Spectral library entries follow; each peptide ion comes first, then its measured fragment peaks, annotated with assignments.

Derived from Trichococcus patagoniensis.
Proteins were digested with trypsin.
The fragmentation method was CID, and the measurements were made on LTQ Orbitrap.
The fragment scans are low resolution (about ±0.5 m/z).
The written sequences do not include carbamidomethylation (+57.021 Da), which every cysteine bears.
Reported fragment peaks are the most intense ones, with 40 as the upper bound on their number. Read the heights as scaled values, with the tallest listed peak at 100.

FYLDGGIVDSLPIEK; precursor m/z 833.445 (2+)
<peaks>
* (310.71, 40)
* (326.49, 14)
* (403.91, 22)
* (486.46, 26)
* (599.46, 28) [y5+]
* (627.06, 21)
* (686.09, 25) [y6+]
* (710.41, 14)
* (722.99, 15)
* (766.17, 13) [b7+]
* (784.61, 12)
* (795.00, 14)
* (800.99, 31) [y7+]
* (801.64, 18)
* (806.31, 21)
* (814.66, 46)
* (815.79, 27)
* (821.25, 24)
* (847.09, 14)
* (865.15, 24) [b8+]
* (882.13, 42)
* (900.36, 100) [y8+]
* (901.56, 16) [y8+ 13C]
* (937.66, 24)
* (1013.49, 25) [y9+]
* (1020.86, 16)
* (1049.17, 19)
* (1069.13, 56)
* (1080.40, 14)
* (1081.48, 17)
* (1127.28, 35) [y11+]
* (1135.02, 20)
* (1146.65, 18)
* (1162.18, 55)
* (1179.89, 44)
* (1180.75, 40)
* (1242.52, 71) [y12+]
* (1319.42, 13)
* (1355.51, 15) [y13+]
* (1519.57, 17) [b14+]
</peaks>
Posterior probability: 99%

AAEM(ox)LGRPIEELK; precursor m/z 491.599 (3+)
<peaks>
* (143.02, 2)
* (259.05, 2)
* (260.13, 3) [y2+]
* (357.12, 2)
* (364.45, 3)
* (373.10, 10) [b7++]
* (438.16, 3)
* (442.86, 3) [y7++]
* (444.16, 13) [y11+++]
* (468.01, 7) [y12+++]
* (469.18, 2)
* (470.38, 5)
* (471.46, 18) [y8++]
* (472.93, 3)
* (473.97, 1)
* (477.98, 2)
* (479.90, 2)
* (482.19, 2)
* (504.12, 2)
* (527.78, 8) [y9++]
* (528.48, 2)
* (532.22, 3) [b5+]
* (547.86, 1)
* (601.42, 20) [y10++]
* (607.19, 8) [b11++]
* (624.98, 1)
* (626.16, 4)
* (633.84, 3)
* (643.87, 3)
* (656.86, 6) [y11-H2O++]
* (657.55, 2)
* (665.89, 100) [y11++]
* (668.48, 2)
* (669.45, 2)
* (682.35, 2)
* (701.26, 13) [y12++]
* (702.05, 2)
* (705.16, 2)
* (728.24, 9) [y6+]
* (745.28, 2) [b7+]
</peaks>
Posterior probability: 99%

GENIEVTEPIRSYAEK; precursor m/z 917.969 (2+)
<peaks>
* (597.06, 14) [y5+]
* (624.27, 10) [b6-H2O+]
* (625.17, 12) [b6-NH3+]
* (626.21, 9)
* (646.89, 9) [y11++]
* (711.35, 11) [y12++]
* (726.23, 7) [b7-NH3+]
* (742.46, 10)
* (753.46, 13) [y6+]
* (767.93, 12) [y13++]
* (817.30, 10)
* (824.80, 35) [y14++]
* (835.59, 11)
* (854.18, 14) [b8-H2O+]
* (855.21, 11)
* (872.08, 14) [b8+]
* (895.92, 8)
* (899.66, 9)
* (900.41, 22)
* (908.21, 8)
* (909.03, 22) [prec-H2O++]
* (963.42, 100) [y8+]
* (964.40, 19) [y8+ 13C]
* (1065.46, 8) [b10-NH3+]
* (1074.53, 9)
* (1092.49, 32) [y9+]
* (1146.48, 12)
* (1175.45, 12) [y10-H2O+]
* (1193.38, 82) [y10+]
* (1194.49, 20) [y10+ 13C]
* (1275.17, 9)
* (1292.46, 57) [y11+]
* (1293.54, 14) [y11+ 13C]
* (1421.45, 43) [y12+]
* (1422.61, 8) [y12+ 13C]
* (1488.43, 35) [b13+]
* (1559.31, 22)
* (1559.95, 9)
* (1688.60, 32) [b15+]
* (1689.53, 7) [b15+ 13C]
</peaks>
Posterior probability: 99%

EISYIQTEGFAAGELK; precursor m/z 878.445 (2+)
<peaks>
* (446.21, 17) [y4+]
* (474.71, 27)
* (493.02, 13) [b4+]
* (517.11, 15) [y5+]
* (588.05, 58) [y6+]
* (606.03, 31) [b5+]
* (679.13, 13)
* (734.11, 15) [b6+]
* (735.35, 16) [y7+]
* (748.37, 13) [y14-H2O++]
* (757.39, 40) [y14++]
* (792.38, 74) [y8+]
* (793.38, 19) [y8+ 13C]
* (817.35, 14) [b7-H2O+]
* (835.02, 15) [b7+]
* (858.11, 15)
* (860.21, 37)
* (860.84, 45)
* (861.71, 16)
* (921.35, 25) [y9+]
* (928.01, 14)
* (946.23, 16) [b8-H2O+]
* (964.17, 30) [b8+]
* (1022.38, 82) [y10+]
* (1023.44, 20) [y10+ 13C]
* (1132.26, 14)
* (1133.29, 19) [y11-NH3+]
* (1150.38, 100) [y11+]
* (1151.55, 32) [y11+ 13C]
* (1168.34, 20) [b10+]
* (1239.13, 14)
* (1263.43, 40) [y12+]
* (1264.55, 14) [y12+ 13C]
* (1310.28, 27) [b12+]
* (1367.42, 12) [b13+]
* (1384.63, 17)
* (1426.46, 12) [y13+]
* (1496.50, 19) [b14+]
* (1497.39, 16) [b14+ 13C]
* (1610.40, 12)
</peaks>
Posterior probability: 99%